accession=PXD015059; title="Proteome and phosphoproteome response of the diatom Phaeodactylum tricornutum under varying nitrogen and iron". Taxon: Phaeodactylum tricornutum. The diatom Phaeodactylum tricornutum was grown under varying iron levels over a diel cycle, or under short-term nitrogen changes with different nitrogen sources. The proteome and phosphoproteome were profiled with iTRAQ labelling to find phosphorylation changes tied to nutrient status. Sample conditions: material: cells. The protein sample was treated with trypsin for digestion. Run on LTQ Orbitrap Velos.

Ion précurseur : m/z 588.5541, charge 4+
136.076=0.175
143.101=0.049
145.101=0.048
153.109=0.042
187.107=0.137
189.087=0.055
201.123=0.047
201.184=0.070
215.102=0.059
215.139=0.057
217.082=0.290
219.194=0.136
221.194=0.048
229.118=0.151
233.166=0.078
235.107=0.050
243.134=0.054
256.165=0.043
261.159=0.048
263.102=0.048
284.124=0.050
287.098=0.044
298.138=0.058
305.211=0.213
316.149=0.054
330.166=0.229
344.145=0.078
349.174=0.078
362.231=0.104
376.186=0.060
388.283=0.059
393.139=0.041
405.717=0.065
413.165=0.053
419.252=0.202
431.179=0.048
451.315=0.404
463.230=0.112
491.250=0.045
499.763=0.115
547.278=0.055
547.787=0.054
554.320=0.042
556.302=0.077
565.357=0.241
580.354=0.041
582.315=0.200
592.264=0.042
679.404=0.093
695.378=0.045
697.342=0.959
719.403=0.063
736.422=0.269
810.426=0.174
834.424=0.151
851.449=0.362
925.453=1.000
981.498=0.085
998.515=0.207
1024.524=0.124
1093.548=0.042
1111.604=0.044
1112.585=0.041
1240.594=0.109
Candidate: [+304.2054]-GGYDLDVSELFDGNNK[+304.2054] (firm, 99%)
Modifications: an iTRAQ 8-plex tag on the N-terminus and an iTRAQ 8-plex tag on K16; Elemental formula: C89[13C]14H159N25[15N]2O35; Calculated mass: 2350.1902 Da; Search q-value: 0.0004; Neutral mass: 2350.187 Da; Order not shown by the fragments: S8-E9
Assigned peaks: 451.315 y1 +K[+304.2054], 565.357 y2 +N, 679.404 y3 +N, 736.422 y4 +G, 851.449 y5 +D, 998.515 y6 +F, 499.763 y6^2, 1111.604 y7 +L, 556.302 y7^2, 362.231 b1 +[+304.2054]-G, 419.252 b2 +G, 582.315 b3 +Y, 697.342 b4 +D, 810.426 b5 +L, 925.453 b6 +D, 1024.524 b7 +V, 1240.594 b9 +SE, 719.403 y4-NH3, 834.424 y5-NH3, 981.498 y6-NH3, 491.250 y6-NH3^2, 547.787 y7-NH3^2, 1093.548 b8-H2O, 554.320 a3, 187.107 internal VS, 189.087 internal SE-CO, 201.123 internal DL-CO, 215.102 internal DV, 215.139 internal EL-CO, 217.082 internal SE, 229.118 internal DL, 233.166 internal LF-CO, 235.107 internal FD-CO, 243.134 internal EL, 261.159 internal LF, 263.102 internal FD, 287.098 internal DGN, 298.138 internal VSE-H2O, 316.149 internal VSE, 330.166 internal SEL, 344.145 internal DLD, 376.186 internal LFD, 136.076 imm Y, 305.211 cleaved tag